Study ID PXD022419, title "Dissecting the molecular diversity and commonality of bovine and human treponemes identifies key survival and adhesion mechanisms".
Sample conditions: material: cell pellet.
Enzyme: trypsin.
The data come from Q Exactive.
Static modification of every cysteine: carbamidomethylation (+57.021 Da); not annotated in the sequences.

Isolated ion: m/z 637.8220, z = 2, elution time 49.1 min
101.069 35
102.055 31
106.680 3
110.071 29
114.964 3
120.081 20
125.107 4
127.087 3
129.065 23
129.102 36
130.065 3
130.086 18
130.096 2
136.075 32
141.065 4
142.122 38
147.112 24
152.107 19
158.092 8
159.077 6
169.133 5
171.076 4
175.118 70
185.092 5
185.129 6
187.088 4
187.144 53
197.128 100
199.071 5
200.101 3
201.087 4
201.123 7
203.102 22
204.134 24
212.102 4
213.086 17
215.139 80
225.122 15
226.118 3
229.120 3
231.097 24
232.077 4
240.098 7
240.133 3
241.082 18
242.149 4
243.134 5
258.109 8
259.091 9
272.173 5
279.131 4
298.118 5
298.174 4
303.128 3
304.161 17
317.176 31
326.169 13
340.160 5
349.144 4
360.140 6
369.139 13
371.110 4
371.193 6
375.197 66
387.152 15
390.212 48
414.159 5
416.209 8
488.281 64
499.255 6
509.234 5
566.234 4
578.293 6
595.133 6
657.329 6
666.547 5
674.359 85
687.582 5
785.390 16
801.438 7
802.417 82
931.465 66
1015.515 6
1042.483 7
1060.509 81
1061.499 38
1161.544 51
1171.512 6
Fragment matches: 197.128 b2-H2O; 674.359 y5; 802.417 y6; 1060.509 y8; 215.139 b2; 175.118 y1; 931.465 y7; 375.197 y3; 488.281 y4; 187.144 a2; 1161.544 y9; 101.069 imm Q; 102.055 imm E; 231.097 int. TE; 203.102 int. TE-CO; 241.082 int. EE-H2O; 213.086 int. TE-H2O; 304.161 y2; 785.390 y6-NH3; 387.152 int. EEQ; 326.169 b3-H2O; 369.139 int. EEQ-H2O; 259.091 int. EE; 258.109 int. EQ; 158.092 y1-NH3; 240.098 int. EQ-H2O; 1042.483 y8-H2O; 657.329 y5-NH3; 360.140 int. TEE; 185.129 int. LA; 201.087 int. AE
Candidates, best first:
* LTEEQWLAER	99%
Modifications: none
Chemical formula: C56H87N15O19
Theoretical neutral mass: 1273.6303 Da
Cleavages seen: 9 of 9
Protein match: Isoprenylcysteine carboxyl methyltransferase (HMPREF9195_01209, A0AA87TEY1)
Protein positions: 256-265
Order not shown by the fragments: none